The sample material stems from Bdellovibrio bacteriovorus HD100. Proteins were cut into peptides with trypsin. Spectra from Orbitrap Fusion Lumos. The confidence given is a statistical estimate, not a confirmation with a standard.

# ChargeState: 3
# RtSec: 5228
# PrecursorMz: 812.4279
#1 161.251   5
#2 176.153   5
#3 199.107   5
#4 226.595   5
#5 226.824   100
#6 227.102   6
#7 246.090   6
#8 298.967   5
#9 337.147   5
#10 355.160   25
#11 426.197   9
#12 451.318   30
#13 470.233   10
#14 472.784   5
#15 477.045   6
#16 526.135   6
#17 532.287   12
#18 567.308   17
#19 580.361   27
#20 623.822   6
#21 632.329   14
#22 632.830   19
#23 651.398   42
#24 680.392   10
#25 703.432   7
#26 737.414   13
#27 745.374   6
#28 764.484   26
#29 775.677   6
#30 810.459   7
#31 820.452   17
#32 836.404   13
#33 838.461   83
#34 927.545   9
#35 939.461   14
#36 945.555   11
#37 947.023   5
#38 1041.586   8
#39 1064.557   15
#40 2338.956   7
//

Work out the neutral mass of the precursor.
Neutral mass = 3 × (m/z − 1.00728) = 2434.262 Da.

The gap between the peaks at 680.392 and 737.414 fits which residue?
Peak-to-peak difference 57.022; matches glycine (G), residue mass 57.021.

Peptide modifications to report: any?
Yes, the peptide has a TMTpro tag on the N-terminus and a TMTpro tag on K16.

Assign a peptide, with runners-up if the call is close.
[TMTpro]-FDLGTPEQAMNYLAEK[TMTpro]
Reliability: confident, 99%

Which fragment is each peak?
int. TP = 199.11; int. PE = 227.10; int. MN = 246.09; int. PEQ-H2O = 337.15; int. PEQ = 355.16; int. PEQA = 426.20; y1 = 451.32; b2 = 567.31; y2 = 580.36; y3 = 651.40; b3 = 680.39; b4 = 737.41; y4 = 764.48; b5-H2O = 820.45; b5 = 838.46; y5 = 927.55; y6 = 1041.59; b7 = 1064.56